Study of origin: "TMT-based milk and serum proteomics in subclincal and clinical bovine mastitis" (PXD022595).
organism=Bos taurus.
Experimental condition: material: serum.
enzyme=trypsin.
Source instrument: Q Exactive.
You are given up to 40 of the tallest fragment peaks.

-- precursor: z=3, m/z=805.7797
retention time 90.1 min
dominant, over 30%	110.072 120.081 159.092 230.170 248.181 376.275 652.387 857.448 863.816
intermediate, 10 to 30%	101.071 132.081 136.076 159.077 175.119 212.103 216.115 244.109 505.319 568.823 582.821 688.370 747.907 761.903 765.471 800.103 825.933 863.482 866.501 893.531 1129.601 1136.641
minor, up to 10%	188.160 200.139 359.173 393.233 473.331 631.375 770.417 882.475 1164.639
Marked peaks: 376.275 (y1 +K[+229.1629]) | 505.319 (y2 +E) | 652.387 (y3 +F) | 765.471 (y4 +L) | 893.531 (y5 +Q) | 393.233 (b1 +[+229.1629]-Y) | 1164.639 (b9) | 582.821 (b9^2) | 688.370 (b11^2 +PN) | 761.903 (b12^2 +F) | 825.933 (b13^2 +Q) | 882.475 (b14^2 +L) | 568.823 (y7-18^2) | 631.375 (b3-17) | 1136.641 (a9) | 800.103 (p-17^3) | 212.103 (int. PN) | 359.173 (int. PNF) | 101.071 (imm(Q)) | 120.081 (imm(F)) | 136.076 (imm(Y)) | 230.170 (cleaved tag)
Best match: [+229.1629]-YVRPGGGFTPNFQLFEK[+229.1629]
How sure: 99%
PTMs: a TMT 6/10/11-plex tag on the N-terminus and a TMT 6/10/11-plex tag on K17 | Formula: C109[13C]8H173N25[15N]2O28 | Calculated monoisotopic mass: 2414.3152 Da | Explained intensity: 59% | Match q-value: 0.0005 | Taxon: Bos taurus | Precursor neutral mass: 2414.317 Da | Residues whose order the peaks leave open: V2-T9, P10-N11